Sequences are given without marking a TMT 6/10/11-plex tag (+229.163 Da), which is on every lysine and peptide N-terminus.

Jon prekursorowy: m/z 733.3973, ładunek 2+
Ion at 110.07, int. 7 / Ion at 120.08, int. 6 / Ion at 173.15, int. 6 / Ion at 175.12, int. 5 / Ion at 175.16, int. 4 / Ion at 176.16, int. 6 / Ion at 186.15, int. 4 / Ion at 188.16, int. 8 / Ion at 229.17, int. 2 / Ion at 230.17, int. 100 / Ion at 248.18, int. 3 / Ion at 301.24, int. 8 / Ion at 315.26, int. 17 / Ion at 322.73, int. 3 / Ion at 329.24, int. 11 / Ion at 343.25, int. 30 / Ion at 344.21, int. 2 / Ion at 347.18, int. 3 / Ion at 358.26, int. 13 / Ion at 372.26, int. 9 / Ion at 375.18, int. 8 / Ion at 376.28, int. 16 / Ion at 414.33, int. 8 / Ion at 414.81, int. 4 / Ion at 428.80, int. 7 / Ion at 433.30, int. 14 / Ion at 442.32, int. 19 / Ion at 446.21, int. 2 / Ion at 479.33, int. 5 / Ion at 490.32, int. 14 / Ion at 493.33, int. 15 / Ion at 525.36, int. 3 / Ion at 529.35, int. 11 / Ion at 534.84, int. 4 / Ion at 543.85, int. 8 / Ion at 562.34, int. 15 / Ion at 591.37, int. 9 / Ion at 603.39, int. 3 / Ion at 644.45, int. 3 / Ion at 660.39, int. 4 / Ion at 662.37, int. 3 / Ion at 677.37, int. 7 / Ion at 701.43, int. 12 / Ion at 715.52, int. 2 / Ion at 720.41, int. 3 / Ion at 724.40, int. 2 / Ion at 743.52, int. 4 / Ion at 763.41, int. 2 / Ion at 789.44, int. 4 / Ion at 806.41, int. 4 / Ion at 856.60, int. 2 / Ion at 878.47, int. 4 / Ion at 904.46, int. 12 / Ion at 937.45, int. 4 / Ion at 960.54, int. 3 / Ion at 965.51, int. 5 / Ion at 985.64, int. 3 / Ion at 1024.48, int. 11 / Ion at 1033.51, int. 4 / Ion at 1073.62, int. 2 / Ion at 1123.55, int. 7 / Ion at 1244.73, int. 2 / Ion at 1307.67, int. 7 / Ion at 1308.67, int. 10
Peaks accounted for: cleaved tag (230.17), a1 (315.26), b1 (343.25), y1-H2O (358.26), y1 (376.28), a2 (414.33), y2 (433.30), b2 (442.32), b3 (529.35), y3 (562.34), b4 (660.39), y4 (677.37), parent-H2O^2 (724.40), b5 (789.44), y5 (806.41), b6 (904.46), y6 (937.45), y7 (1024.48), b7 (1033.51), y8 (1123.55)
Ranking:
1. LVSMEDEGK (confidence 99%)
PTMs: only the fixed ones; Precursor error: -6.8 ppm; Explained intensity: 56%; Bonds covered: 8 of 8; Protein match: Titin (TTN, A0A5F5PKC5); Protein's organism: Equus caballus; Residues the ladder does not order: none

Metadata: Sample source (organism): Equus caballus. Snap-frozen gluteus medius lysed in RIPA with protease inhibitors, FASP trypsin digestion, TMT11 labelling, fractionation, 125 min PepMap RSLC nanoLC, Q Exactive HF-X, top-20 HCD (120k MS1, 45k MS2). Sample conditions: strain: Thoroughbred; material: gluteus medius muscle; mixed groups: 5 RER-susceptible and 5 control horses in one TMT11 multiplex. The proteins were cleaved with trypsin.